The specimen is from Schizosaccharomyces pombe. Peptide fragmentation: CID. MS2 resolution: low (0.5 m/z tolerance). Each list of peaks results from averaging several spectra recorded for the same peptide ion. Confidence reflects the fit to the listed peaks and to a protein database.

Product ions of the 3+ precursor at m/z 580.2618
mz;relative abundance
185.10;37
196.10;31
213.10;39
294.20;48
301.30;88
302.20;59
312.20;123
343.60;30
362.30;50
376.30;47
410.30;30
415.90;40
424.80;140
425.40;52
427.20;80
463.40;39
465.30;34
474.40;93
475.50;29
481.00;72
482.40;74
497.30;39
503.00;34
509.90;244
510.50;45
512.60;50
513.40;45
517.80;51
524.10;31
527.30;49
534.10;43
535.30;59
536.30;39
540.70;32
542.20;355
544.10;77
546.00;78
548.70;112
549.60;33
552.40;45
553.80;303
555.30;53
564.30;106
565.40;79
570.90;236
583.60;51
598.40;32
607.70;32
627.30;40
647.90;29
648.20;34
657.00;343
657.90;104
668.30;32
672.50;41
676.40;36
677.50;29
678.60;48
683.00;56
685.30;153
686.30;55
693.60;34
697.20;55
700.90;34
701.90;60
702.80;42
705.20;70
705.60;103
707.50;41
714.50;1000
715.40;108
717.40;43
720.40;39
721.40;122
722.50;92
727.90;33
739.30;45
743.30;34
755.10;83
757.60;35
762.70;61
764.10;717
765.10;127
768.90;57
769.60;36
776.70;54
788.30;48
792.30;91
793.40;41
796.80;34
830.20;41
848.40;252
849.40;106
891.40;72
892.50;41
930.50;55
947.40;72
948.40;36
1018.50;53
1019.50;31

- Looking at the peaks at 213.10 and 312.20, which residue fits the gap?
  A gap of 99.10 fits valine (V), residue mass 99.07.

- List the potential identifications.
  DPVDFFAVYDGHGGDK, 0.99

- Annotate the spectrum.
  - a2, 185.10
- b2, 213.10
- b3-H2O, 294.20
- b3, 312.20
- y4, 376.30
- y8^2+, 424.80
- b4, 427.20
- y9^2+, 474.40
- y10^2+ or y14^3+, 509.90
- y15^3+, 542.20
- y12^2+, 657.00
- y7, 685.30
- y7 isotope, 686.30
- y13^2+, 714.50
- b6, 721.40
- y14-H2O^2+, 755.10
- y14^2+, 764.10
- b7, 792.30
- b7 isotope, 793.40
- y8, 848.40
- y8 isotope, 849.40
- b8, 891.40
- b8 isotope, 892.50
- y9, 947.40
- y9 isotope, 948.40
- y10, 1018.50
- y10 isotope, 1019.50

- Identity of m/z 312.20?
  The ion b3 accounts for m/z 312.20: the first 3 residues (DPV), charge 1+.

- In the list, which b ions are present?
  b2, b3, b4, b6, b7 and b8.

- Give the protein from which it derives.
  Protein phosphatase 2C homolog 3 (ptc3, Q09173), residues 53 to 68.